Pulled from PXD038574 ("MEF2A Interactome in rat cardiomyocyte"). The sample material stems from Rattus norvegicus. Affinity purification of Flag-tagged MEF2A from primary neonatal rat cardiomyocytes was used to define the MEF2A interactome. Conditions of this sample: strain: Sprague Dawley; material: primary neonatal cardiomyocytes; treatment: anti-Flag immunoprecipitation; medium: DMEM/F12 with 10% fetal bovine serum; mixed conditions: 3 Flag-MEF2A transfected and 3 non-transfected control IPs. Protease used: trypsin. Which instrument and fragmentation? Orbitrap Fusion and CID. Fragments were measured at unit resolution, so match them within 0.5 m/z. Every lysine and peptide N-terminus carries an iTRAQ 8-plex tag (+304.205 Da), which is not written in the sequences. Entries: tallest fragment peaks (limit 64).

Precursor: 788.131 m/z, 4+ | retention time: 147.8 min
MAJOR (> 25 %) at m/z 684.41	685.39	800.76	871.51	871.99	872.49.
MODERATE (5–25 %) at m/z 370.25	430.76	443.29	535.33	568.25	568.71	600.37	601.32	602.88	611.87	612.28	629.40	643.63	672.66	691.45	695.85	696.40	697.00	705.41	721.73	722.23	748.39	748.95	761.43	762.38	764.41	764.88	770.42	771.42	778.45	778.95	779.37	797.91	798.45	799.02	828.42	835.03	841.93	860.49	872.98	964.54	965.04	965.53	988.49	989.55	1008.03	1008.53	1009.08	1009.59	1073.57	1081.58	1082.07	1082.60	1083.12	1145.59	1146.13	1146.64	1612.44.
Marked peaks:
871.51	y15++
1008.03	y17++
761.43	b4
964.54	y16++
797.91	y14++
748.39	y13++
860.49	b5
988.49	b6
1081.58	y18++
629.40	y5
643.63	y16+++
721.73	y18+++
672.66	y17+++
762.38	b4 13C
764.41	y19+++
535.33	b2
989.55	b6 13C
1145.59	y19++
611.87	b8++
Proposed peptide: DDPEVQFSWFVDDVEVHTAQTQPR
ID confidence: 0.90
Elemental formula: C133[13C]7H205N36[15N]O46
Calculated mass: 3148.5045 Da
Backbone bonds with an ion: 10 of 23
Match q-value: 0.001
Observed mass: 3148.495 Da